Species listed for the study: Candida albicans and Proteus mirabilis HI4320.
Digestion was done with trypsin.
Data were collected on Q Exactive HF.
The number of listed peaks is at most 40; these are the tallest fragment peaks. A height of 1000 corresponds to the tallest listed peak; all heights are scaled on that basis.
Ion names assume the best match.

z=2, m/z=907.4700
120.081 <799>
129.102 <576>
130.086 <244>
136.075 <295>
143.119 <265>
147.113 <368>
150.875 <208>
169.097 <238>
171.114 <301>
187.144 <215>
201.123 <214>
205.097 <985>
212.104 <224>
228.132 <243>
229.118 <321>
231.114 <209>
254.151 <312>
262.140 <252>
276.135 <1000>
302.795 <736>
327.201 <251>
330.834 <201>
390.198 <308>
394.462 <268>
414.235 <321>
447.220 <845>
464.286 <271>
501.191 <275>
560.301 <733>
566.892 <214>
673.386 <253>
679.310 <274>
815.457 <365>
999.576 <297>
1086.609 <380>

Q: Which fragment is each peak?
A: 447.220 y(5), 560.301 y(6), 129.102 a(2), 1086.609 y(12), 147.113 y(1), 815.457 y(9), 390.198 y(4), 999.576 y(11), 501.191 b(5), 673.386 y(7), 262.140 y(2), 327.201 int ALAA, 130.086 y(1)-17, 228.132 int LGG

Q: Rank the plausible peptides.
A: VGDNDNLSALAAILGGADK - 99%

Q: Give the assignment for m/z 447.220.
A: mz=447.220; ion=y(5); description=the last 5 residues (GGADK), charge 1+